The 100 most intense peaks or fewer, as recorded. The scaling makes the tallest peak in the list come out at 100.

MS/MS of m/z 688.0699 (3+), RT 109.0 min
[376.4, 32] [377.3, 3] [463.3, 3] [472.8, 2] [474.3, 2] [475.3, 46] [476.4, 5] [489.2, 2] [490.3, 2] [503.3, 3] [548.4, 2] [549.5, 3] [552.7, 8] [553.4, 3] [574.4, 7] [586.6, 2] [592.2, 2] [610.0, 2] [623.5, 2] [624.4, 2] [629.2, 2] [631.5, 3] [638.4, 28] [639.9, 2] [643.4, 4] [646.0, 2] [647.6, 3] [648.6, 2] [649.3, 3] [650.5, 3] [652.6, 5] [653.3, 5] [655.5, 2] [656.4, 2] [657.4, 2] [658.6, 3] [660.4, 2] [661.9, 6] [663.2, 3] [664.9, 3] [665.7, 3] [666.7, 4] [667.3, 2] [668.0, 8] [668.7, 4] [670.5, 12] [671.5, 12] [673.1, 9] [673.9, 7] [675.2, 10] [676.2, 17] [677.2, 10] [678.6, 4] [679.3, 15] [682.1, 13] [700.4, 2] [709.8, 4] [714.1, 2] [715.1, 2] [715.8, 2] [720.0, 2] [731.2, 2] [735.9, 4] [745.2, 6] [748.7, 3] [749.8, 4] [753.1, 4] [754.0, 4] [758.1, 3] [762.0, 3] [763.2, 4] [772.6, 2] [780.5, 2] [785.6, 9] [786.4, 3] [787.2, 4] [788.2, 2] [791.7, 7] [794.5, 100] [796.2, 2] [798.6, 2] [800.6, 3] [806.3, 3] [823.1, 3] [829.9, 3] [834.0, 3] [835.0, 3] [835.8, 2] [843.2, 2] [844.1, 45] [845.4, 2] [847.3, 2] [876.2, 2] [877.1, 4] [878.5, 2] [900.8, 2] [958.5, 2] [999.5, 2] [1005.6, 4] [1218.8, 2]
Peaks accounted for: 794.5 [b13 2+], 475.3 [y2], 844.1 [b14 2+], 376.4 [y1], 638.4 [b10 2+], 679.3 [b11-H2O 2+ or b11-NH3 2+], 682.1 [precursor-H2O 3+], 671.5 [y4-NH3], 670.5 [y4-H2O], 785.6 [b13-H2O 2+], 574.4 [y3], 476.4 [y2 iso1], 1005.6 [b7], 377.3 [y1 iso1]
Peptide call: [TMT6plex]-TGDFLIEVNGVNVVK[TMT6plex], 99%
Calculated monoisotopic mass: 2061.1876 Da; Precursor mass error: +0.1 ppm; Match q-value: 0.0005; Protein match: SH3 and multiple ankyrin repeat domains protein 3 (Shank3, Q4ACU6); Species: Mus musculus; Neutral mass: 2061.188 Da; Stretches of unproven order: T1-E7, V8-G10, V11-N12

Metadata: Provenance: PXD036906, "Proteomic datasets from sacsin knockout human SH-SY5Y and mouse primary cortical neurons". Taxonomy: Mus musculus. Proteins were proteolysed with trypsin. Fragmentation by CID. Low-resolution MS/MS; allow 0.5 m/z on fragment masses.